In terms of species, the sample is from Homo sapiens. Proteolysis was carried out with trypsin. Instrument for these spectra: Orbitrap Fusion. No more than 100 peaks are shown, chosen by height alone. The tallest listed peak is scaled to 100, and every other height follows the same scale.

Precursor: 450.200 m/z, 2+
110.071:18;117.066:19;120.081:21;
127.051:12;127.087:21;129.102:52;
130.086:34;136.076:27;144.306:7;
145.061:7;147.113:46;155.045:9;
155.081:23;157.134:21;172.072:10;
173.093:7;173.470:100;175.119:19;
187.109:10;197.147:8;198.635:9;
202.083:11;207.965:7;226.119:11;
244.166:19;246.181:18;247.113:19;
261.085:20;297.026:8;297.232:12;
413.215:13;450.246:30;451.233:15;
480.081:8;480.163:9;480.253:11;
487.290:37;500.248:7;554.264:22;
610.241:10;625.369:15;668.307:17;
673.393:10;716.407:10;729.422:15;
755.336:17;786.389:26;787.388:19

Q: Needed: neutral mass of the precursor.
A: With 1.00728 as the proton mass, (m/z − 1.00728) × 2 = 898.385 Da.

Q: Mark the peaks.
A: 147.113 -> y1+; 246.181 -> y2+; 554.264 -> y4+; 668.307 -> y5+; 755.336 -> y6+; 145.061 -> b2+; 129.102 -> y1-H2O+; 130.086 -> y1-NH3+; 127.051 -> b2-H2O+; 117.066 -> a2+; 120.081 -> imm(F)

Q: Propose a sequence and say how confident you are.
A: {"GSSNFC[Carboxymethyl]VK": 0.99}

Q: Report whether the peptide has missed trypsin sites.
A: Count: 0.

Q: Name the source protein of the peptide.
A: S-adenosylhomocysteine hydrolase-like protein 1 (AHCYL1, O43865), residues 101 to 108.